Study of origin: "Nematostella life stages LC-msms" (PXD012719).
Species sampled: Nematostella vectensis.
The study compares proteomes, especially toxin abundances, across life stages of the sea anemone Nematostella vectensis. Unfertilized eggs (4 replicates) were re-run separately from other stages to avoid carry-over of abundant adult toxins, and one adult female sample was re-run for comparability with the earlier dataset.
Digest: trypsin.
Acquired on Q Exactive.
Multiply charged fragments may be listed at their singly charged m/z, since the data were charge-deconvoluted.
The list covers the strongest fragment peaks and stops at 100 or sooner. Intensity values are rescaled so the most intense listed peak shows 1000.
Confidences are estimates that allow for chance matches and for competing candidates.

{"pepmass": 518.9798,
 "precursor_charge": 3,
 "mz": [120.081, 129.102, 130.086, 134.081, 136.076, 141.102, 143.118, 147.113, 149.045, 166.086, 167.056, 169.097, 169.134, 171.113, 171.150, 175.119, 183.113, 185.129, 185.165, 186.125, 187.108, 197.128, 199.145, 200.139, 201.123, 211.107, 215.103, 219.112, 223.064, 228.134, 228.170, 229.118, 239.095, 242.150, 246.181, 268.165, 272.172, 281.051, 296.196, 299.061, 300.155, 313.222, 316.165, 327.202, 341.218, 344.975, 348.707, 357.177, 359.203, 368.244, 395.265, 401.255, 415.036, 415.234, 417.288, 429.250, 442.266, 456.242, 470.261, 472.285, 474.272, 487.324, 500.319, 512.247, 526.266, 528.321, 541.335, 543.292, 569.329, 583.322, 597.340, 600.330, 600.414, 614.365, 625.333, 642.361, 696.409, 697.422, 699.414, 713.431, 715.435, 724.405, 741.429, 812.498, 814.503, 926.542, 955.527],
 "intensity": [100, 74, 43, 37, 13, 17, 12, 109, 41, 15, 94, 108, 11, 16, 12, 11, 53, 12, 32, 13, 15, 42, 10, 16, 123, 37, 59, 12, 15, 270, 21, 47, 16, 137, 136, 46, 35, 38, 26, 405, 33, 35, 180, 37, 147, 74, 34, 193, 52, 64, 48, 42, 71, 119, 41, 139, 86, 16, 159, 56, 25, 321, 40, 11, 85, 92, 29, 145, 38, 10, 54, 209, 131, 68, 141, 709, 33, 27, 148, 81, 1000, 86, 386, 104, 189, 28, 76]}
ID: VPAFLNVVDIAGLVK - 0.99
Mods: none; Theoretical neutral mass: 1553.9181 Da; Precursor error: -0.3 ppm; Matched intensity: 71%; Bonds covered: 11 of 14; Protein's organism: Nematostella vectensis; Observed mass: 1553.918 Da; Residues whose order the peaks leave open: V1-P2, A11-L13
What each peak is: 120.081 = immonium F, 129.102 = y1-H2O, 130.086 = y1-NH3, 141.102 = internal PA-CO, 143.118 = internal GL-CO, 147.113 = y1, 169.097 = internal PA, 169.134 = a2, 171.113 = internal GL, 171.150 = internal VV-CO, 185.129 = internal IA, 187.108 = internal VD-CO, 197.128 = b2, 199.145 = internal VV, 200.139 = internal LN-CO, 201.123 = internal DI-CO, 215.103 = internal VD, 219.112 = internal AF, 228.134 = internal LN, 228.170 = y2-H2O, 229.118 = internal DI, 242.150 = internal IAG, 246.181 = y2, 268.165 = b3, 300.155 = internal DIA, 316.165 = internal PAF, 327.202 = internal LNV, 341.218 = internal AGLV, 357.177 = internal DIAG, 415.234 = b4, 429.250 = internal PAFL, 474.272 = internal FLNV, 487.324 = y5, 500.319 = a5, 528.321 = b5, 543.292 = internal PAFLN, 600.414 = y6, 614.365 = a6, 625.333 = b6-NH3, 642.361 = b6, 697.422 = y7-H2O, 713.431 = a7, 715.435 = y7, 724.405 = b7-NH3, 741.429 = b7, 814.503 = y8, 955.527 = b9